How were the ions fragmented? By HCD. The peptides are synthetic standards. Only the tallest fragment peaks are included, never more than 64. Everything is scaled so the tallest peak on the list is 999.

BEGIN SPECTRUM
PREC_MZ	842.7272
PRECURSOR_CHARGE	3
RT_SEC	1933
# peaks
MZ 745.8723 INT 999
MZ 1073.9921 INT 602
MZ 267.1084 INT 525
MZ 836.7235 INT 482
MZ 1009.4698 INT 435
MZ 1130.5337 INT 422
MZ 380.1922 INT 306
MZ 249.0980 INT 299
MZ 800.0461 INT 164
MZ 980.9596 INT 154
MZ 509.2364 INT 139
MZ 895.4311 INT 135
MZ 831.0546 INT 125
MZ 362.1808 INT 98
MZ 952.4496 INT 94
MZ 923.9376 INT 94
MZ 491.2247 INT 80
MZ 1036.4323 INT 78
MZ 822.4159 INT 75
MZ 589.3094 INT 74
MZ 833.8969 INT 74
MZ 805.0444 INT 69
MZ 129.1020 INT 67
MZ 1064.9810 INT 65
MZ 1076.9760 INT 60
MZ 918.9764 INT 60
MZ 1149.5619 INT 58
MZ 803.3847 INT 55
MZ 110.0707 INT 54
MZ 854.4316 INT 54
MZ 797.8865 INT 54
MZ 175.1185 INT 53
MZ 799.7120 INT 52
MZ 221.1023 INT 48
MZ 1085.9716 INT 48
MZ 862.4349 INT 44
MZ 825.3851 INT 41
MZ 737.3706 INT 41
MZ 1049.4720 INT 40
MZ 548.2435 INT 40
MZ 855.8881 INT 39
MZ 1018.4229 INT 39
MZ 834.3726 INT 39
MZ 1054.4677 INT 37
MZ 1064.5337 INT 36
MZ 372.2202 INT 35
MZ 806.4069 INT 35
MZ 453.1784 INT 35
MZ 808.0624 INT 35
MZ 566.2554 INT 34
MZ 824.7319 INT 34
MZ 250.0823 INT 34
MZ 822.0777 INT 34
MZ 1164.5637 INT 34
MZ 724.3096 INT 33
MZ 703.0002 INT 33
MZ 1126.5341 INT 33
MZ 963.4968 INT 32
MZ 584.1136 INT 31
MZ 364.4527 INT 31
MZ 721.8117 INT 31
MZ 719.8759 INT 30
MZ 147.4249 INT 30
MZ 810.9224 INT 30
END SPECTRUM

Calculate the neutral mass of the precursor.
2525.160 Da. Working: subtract the proton mass 1.00728 from the m/z, then multiply by 3.

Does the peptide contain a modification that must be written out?
None to report.

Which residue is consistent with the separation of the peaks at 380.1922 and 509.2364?
Measured gap 129.0442 versus residue mass 129.0426: a match to glutamate (E).

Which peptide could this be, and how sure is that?
EHIEGGGGPSDPSEFGTEFRAPPR, probability 0.99

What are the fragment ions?
175.1185 y(1), 372.2202 y(6)(2+), 589.3094 y(10)(2+), 745.8723 y(13)(2+), 803.3847 y(14)(2+), 895.4311 y(16)(2+), 923.9376 y(17)(2+), 952.4496 y(18)(2+), 980.9596 y(19)(2+), 1009.4698 y(20)(2+), 1073.9921 y(21)(2+), 1130.5337 y(22)(2+), 799.7120 y(23)(3+), 267.1084 b(2), 380.1922 b(3), 509.2364 b(4), 566.2554 b(5), 834.3726 b(9), 1036.4323 b(11), 1064.9810 y(21)-18(2+), 249.0980 b(2)-18, 362.1808 b(3)-18, 491.2247 b(4)-18, 548.2435 b(5)-18, 1018.4229 b(11)-18, 836.7235 p-18(3+), 110.0707 Imm-H